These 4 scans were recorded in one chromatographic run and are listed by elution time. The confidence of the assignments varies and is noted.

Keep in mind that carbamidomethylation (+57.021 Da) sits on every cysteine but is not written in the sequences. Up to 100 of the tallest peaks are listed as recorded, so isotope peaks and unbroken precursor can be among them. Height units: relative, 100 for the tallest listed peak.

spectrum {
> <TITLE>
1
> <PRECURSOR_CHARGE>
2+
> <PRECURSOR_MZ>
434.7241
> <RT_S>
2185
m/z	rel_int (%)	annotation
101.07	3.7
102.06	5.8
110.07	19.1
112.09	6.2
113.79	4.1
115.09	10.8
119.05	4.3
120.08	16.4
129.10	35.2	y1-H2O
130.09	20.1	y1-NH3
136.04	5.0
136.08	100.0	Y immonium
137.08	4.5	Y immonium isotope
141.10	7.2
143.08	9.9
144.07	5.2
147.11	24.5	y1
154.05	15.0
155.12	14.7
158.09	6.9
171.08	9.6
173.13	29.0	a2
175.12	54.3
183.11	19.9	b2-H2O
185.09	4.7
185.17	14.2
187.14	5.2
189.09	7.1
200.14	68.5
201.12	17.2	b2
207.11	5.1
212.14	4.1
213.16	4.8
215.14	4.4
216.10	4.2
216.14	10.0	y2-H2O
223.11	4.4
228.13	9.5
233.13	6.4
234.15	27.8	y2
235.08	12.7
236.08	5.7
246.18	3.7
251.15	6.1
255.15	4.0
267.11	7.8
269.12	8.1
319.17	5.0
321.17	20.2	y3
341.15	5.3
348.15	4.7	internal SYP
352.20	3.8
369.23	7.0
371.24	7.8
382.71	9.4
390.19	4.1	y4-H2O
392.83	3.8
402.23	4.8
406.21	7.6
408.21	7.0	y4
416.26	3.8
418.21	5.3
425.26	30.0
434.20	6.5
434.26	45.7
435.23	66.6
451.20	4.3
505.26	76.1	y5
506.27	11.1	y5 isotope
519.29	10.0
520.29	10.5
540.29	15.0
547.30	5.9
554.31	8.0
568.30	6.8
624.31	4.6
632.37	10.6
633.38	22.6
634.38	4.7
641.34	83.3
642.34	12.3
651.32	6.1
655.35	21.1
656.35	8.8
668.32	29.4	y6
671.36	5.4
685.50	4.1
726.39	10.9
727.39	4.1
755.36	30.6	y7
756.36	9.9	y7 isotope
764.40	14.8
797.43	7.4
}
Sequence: LSYPSSSK, 0.99
Precursor error: -0.2 ppm | Intensity explained: 35% | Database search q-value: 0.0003

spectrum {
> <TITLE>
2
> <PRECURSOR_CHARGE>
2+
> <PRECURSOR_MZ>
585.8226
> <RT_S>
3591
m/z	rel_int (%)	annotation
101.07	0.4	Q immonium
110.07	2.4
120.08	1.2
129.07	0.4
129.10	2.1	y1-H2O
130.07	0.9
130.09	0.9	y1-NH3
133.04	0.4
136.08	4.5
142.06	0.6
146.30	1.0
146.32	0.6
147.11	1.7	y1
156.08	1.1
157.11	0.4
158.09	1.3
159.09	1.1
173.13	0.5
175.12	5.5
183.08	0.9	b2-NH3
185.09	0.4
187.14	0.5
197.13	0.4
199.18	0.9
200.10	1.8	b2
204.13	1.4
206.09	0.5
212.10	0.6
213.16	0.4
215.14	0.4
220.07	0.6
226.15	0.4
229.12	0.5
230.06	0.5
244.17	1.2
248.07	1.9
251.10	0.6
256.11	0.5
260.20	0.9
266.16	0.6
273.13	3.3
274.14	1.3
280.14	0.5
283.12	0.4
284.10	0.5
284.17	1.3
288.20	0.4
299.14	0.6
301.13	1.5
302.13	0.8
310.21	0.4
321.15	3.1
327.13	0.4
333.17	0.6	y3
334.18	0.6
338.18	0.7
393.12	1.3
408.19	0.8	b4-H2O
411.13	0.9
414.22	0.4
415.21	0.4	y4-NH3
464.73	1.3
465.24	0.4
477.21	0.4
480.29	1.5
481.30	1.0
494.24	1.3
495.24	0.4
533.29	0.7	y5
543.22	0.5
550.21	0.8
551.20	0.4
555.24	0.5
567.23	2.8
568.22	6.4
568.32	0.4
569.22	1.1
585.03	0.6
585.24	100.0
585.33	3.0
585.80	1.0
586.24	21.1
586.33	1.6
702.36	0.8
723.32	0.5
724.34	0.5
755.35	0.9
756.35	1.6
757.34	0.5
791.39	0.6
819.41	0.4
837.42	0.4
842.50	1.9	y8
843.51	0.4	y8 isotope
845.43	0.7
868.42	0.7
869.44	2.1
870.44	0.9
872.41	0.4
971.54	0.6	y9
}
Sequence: AQEPLVTVADK, 0.90
Precursor error: +1.2 ppm | Intensity explained: 6% | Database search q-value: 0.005

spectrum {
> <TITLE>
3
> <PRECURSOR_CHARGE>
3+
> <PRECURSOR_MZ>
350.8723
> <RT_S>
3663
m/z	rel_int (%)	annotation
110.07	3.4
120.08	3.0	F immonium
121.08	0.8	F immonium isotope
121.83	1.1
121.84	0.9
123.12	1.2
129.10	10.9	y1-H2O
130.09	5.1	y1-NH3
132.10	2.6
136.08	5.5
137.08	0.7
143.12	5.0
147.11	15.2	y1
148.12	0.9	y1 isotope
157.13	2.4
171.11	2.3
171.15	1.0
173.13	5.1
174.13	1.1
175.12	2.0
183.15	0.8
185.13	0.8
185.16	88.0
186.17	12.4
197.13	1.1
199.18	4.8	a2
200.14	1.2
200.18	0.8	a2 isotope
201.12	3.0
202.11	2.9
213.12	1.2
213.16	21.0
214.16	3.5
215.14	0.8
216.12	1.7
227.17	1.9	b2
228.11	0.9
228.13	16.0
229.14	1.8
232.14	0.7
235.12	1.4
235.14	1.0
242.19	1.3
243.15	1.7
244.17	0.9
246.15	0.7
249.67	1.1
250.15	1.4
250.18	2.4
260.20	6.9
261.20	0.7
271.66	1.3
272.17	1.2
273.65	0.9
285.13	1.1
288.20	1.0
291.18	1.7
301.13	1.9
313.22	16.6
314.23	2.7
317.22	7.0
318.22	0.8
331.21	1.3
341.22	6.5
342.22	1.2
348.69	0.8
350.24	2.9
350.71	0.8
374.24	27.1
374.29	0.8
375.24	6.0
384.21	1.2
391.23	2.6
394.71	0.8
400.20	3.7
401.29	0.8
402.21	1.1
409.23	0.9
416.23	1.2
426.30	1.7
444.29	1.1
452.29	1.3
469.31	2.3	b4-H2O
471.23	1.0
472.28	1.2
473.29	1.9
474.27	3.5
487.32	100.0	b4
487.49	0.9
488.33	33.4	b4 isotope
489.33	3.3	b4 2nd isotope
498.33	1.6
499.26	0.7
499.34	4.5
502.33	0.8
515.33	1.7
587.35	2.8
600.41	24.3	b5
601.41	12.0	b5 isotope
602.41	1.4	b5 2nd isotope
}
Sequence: LLLFICGSK, 0.30 / anything else, 0.70

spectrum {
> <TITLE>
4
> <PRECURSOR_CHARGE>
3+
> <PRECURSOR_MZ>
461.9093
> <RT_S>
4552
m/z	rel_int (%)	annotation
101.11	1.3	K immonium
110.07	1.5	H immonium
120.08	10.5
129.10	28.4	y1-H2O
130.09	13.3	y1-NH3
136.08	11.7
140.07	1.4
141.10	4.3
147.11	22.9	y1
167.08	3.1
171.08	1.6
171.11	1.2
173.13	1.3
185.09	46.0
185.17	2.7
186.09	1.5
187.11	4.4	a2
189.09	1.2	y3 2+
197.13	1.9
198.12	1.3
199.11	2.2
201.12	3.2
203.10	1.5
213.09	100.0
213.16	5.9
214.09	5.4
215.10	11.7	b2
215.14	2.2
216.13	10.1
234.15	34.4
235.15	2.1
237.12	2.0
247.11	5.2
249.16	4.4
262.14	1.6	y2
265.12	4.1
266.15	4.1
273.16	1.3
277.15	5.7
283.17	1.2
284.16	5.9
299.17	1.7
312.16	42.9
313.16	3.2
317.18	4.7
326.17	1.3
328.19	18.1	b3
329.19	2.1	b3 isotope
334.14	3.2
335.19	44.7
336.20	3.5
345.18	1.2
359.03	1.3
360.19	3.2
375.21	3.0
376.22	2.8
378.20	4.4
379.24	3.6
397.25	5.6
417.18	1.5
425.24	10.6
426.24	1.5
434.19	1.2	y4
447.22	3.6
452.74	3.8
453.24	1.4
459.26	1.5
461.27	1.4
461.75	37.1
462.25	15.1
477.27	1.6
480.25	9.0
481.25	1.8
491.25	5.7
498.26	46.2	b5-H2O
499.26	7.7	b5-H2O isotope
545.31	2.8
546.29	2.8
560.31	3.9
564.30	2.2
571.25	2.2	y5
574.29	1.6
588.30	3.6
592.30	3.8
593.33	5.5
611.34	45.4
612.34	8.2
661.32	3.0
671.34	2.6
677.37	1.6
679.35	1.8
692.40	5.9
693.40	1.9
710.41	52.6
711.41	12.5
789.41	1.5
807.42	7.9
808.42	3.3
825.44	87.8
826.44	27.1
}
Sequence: VDLSTALIHGDDK, 0.90
Precursor error: +1.4 ppm | Intensity explained: 17% | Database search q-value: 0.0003

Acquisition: For digestion, trypsin was used. These are HCD spectra.